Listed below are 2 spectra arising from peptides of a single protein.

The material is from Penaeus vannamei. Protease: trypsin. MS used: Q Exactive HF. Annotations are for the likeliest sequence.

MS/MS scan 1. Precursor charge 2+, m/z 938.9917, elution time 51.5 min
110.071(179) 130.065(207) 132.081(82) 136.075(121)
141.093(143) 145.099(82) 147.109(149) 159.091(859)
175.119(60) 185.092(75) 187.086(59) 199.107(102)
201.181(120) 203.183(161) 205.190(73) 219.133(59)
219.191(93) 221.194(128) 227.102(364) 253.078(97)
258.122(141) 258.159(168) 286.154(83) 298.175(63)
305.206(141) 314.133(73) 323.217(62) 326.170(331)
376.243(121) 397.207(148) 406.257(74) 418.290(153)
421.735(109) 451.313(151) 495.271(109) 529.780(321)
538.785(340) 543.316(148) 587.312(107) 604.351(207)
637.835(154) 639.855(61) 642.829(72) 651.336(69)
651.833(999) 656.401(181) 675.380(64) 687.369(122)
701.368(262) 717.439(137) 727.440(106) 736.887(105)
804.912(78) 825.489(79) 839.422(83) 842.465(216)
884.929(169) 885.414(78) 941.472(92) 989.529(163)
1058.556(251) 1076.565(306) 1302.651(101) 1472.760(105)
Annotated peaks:
immonium H: 110.07
immonium W: 159.09
internal-SP: 185.09
internal-PE-CO: 199.11
y2: 219.13
internal-PE: 227.10
internal-AW: 258.12
internal-WV-CO: 258.16
internal-WV: 286.15
internal-SPE: 314.13
internal-PEV: 326.17
internal-PEVA: 397.21
b1: 406.26
b7-H2O++: 529.78
b7++: 538.79
b2: 543.32
b8++: 587.31
b9-H2O++: 642.83
b9++: 651.83
b3: 656.40
b10++: 701.37
b4: 727.44
b11++: 736.89
b5: 842.47
b6: 989.53
b7-H2O: 1058.56
b7: 1076.57
b9: 1302.65
b11: 1472.76
Match: (itraq8)-THIADFSPEVAWVT, confident

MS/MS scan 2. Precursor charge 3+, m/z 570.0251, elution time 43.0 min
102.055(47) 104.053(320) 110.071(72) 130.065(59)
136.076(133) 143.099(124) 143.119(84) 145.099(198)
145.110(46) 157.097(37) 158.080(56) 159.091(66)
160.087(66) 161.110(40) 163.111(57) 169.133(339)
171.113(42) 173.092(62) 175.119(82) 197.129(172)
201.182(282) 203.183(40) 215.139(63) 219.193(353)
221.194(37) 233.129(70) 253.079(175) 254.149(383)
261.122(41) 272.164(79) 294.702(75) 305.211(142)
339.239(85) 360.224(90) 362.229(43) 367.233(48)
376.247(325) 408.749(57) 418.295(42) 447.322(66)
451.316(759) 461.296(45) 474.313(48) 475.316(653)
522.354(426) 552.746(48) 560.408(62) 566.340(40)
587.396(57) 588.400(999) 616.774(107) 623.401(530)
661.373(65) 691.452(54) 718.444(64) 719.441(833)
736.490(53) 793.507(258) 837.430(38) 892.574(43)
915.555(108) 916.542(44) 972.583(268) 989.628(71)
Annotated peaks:
immonium M: 104.05
internal-GI-CO: 143.12
internal-VG: 157.10
internal-PV-CO: 169.13
internal-GI: 171.11
internal-TA: 173.09
internal-PV: 197.13
internal-IT: 215.14
internal-PVG: 254.15
whole tag: 305.21
internal-PVGI: 367.23
b1: 376.25
a2: 447.32
y1: 451.32
b2: 475.32
y2: 522.35
a3: 560.41
b3: 588.40
y3: 623.40
b4: 719.44
y4: 736.49
y5: 793.51
y6: 892.57
b6: 915.56
b7: 972.58
y7: 989.63
Match: (itraq8)-AVIMPVGITAK(itraq8), confident

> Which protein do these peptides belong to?
Putative glutamyl-tRNA synthetase, cytoplasmic (C7M84_020511, A0A3R7P5C3).